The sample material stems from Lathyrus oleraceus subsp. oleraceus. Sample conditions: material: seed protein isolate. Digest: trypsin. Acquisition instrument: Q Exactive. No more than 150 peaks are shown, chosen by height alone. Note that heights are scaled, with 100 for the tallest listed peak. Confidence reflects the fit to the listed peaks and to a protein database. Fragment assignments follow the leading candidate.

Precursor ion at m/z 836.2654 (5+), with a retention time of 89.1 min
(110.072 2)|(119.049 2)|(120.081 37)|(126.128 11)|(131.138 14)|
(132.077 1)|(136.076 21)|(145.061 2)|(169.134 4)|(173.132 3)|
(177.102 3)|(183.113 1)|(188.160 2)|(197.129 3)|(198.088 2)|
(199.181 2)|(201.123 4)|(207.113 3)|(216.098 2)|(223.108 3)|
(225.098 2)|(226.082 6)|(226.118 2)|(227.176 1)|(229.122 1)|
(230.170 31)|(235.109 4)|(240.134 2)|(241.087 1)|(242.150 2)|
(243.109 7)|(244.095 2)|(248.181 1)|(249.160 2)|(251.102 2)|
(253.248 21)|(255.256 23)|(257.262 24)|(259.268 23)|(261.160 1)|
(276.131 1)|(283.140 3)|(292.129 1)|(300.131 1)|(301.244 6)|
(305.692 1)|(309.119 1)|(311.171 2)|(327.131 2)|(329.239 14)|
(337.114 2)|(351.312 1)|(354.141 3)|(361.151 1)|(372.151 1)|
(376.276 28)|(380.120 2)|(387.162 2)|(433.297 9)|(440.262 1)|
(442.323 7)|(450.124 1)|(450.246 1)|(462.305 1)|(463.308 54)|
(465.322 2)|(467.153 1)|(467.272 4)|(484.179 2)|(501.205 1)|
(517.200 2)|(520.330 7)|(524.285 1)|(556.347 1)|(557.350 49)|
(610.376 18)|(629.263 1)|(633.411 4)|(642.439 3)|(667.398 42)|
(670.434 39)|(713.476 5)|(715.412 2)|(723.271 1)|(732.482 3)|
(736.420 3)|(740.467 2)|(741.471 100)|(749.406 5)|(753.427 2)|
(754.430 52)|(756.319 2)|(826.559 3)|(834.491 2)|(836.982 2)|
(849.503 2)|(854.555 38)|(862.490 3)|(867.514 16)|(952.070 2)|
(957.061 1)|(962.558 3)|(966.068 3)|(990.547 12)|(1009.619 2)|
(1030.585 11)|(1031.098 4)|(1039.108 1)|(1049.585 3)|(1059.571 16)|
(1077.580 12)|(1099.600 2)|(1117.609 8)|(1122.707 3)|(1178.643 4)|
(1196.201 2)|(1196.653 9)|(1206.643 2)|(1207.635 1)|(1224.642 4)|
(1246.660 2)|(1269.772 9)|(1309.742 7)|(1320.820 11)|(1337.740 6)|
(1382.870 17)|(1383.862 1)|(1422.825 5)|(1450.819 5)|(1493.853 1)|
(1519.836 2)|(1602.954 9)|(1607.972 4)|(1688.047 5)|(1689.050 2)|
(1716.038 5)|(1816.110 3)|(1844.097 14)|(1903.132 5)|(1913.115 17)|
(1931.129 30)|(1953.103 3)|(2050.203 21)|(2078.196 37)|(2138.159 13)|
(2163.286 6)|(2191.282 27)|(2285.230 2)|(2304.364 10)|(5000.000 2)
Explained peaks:
- 120.081: imm. F
- 126.128: reporter ion
- 131.138: reporter ion
- 136.076: imm. Y
- 145.061: int. SG
- 169.134: int. PV-28
- 183.113: int. LS-18
- 197.129: int. PV
- 198.088: int. QS-18
- 199.181: int. LL-28
- 201.123: int. LS
- 207.113: int. SF-28
- 216.098: int. QS
- 223.108: int. SY-28
- 227.176: int. LL
- 230.170: intact tag
- 235.109: int. SF
- 242.150: int. QL
- 243.109: int. NQ
- 251.102: int. SY
- 261.160: int. FL
- 283.140: int. PGQ
- 292.129: int. SGF
- 300.131: int. GNQ
- 301.244: a1
- 305.692: y3(2+)
- 311.171: int. PVN
- 329.239: b1
- 376.276: y1
- 387.162: int. SGNQ
- 442.323: b2
- 463.308: y2
- 467.272: int. PVNR
- 524.285: int. PGQLQ
- 557.350: b3
- 610.376: y3
- 642.439: a4
- 667.398: y4
- 670.434: b4
- 713.476: a5
- 736.420: y5-18
- 741.471: b5
- 754.430: y5
- 826.559: a6
- 849.503: y6-18
- 854.555: b6
- 867.514: y6
- 957.061: b16-18(2+)
- 966.068: b16(2+)
- 1030.585: y7
- 1099.600: y8-18
- 1117.609: y8
- 1196.201: b20(2+)
- 1320.820: b10
- 1602.954: b13
- 1688.047: a14
- 1689.050: a14 isotope
- 1716.038: b14
- 1816.110: a15
- 1844.097: b15
- 1903.132: a16
- 1913.115: b16-18
- 1931.129: b16
- 2050.203: a17
- 2078.196: b17
- 2163.286: a18
- 2191.282: b18
- 2304.364: b19
Best hit: (tmt)-VLDLAIPVNRPGQLQSFLLSGNQNQQSYLSGFSK(tmt) (prob. 99%)
Modifications: a TMT 6/10/11-plex tag on the N-terminus and a TMT 6/10/11-plex tag on K34
Mass error: +4.0 ppm
Explained intensity: 71%
Neutral mass: 4176.291 Da
Order not fixed by the main ion series: P7-R10, P11-Q13, G21-Q26